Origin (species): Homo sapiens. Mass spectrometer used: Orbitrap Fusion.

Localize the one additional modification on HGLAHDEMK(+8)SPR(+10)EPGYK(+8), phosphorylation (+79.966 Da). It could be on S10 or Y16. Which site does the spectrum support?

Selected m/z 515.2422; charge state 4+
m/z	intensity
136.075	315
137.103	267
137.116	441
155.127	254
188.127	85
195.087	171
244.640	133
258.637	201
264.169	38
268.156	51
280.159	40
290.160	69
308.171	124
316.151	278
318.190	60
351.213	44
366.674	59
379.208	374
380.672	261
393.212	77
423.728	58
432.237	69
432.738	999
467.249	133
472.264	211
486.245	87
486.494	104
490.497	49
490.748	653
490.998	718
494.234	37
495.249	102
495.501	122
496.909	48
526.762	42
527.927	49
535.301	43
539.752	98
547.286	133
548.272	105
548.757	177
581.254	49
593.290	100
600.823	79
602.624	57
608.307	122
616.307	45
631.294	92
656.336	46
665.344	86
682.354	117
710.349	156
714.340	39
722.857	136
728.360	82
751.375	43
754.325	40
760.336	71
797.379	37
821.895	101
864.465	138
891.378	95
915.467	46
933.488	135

The observation of y7++ at 432.738, y4+ at 472.264 and y7+ at 864.465 is consistent with S10 and inconsistent with Y16. Answer: S10 (HGLAHDEMK(+8)S(ph)PR(+10)EPGYK(+8)).

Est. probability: 0.99
Peak identities: y1+ (155.127), y2+ (318.190), y4+ (472.264), y7+ (864.465), y7++ (432.738), y11++ (714.340), b2+ (195.087), b3+ (308.171), b4+ (379.208), b5++ (258.637), b6+ (631.294), b6++ (316.151), b7+ (760.336), b7++ (380.672), b8+ (891.378), y1-H2O+ (137.116), y7-H2O++ (423.728), y8-H3PO4+ (933.488), y8-H3PO4++ (467.249), y9-H3PO4++ (535.301), y10-H3PO4++ (600.823), y11-H3PO4++ (665.344), y12-H3PO4++ (722.857), b3-H2O+ (290.160), b10-H3PO4++ (548.757), b15-H3PO4++ (821.895), a4+ (351.213), precursor-H3PO4++++ (490.748), int. PR(+10) (264.169), int. MK(+8) (268.156), int. PR(+10)E (393.212), int. PR(+10)EPG (547.286), int. PR(+10)EPGY (710.349), imm(Y) (136.075), precursor-H3PO4++++ iso1 (490.998)